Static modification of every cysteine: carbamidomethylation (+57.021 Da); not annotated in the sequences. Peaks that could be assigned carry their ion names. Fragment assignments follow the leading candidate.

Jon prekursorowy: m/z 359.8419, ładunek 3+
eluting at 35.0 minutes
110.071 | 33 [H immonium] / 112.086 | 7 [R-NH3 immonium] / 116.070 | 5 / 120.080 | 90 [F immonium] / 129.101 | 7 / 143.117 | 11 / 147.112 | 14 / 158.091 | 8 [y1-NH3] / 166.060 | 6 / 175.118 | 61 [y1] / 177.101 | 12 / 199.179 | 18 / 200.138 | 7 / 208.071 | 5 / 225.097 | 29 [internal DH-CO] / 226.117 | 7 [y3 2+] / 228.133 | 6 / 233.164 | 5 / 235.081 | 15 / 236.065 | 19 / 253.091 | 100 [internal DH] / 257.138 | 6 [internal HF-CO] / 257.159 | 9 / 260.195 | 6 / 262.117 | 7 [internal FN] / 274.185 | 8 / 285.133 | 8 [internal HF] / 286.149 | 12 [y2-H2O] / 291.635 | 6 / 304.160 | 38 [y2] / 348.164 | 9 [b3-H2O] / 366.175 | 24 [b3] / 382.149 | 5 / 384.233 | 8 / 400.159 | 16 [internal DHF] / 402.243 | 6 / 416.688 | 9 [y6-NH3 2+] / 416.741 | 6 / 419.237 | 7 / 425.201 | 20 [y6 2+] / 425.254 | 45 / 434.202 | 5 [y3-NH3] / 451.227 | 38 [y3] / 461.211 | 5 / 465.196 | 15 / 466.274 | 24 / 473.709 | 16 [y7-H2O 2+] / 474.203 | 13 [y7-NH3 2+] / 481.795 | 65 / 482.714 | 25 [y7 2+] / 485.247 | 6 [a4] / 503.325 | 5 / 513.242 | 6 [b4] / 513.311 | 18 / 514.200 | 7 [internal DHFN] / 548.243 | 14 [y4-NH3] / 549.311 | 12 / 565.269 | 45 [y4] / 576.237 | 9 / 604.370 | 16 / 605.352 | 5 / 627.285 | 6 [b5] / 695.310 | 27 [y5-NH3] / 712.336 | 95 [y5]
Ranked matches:
  LDHFNFER 99%
Formula: C49H68N14O14
Source protein: Dipeptidyl peptidase 2 (DPP7, Q9UHL4)

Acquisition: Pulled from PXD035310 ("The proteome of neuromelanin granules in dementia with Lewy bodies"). The sample was sourced from Homo sapiens. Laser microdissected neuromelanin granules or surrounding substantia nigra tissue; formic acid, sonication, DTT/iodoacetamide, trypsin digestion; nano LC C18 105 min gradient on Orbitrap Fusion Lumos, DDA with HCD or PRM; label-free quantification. The protease used was trypsin. Spectra from Orbitrap Fusion Lumos, fragmentation method HCD.